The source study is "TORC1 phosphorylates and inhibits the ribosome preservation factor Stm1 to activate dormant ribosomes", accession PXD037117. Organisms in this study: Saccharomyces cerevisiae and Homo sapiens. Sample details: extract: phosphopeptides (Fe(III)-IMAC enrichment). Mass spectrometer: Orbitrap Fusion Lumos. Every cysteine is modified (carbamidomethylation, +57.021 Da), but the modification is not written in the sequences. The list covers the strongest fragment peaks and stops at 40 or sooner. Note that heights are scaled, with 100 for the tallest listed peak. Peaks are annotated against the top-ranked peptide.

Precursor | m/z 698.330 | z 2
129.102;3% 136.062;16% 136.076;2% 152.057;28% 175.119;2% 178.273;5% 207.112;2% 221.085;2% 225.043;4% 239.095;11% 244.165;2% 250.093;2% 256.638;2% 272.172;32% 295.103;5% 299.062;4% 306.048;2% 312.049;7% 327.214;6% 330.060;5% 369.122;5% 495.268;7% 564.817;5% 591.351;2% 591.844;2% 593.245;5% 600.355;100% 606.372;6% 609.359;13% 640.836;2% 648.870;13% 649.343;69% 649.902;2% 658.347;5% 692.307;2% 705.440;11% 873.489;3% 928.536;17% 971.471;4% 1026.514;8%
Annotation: no ion series assigned
Candidate: no confident match
Precursor neutral mass: 1394.645 Da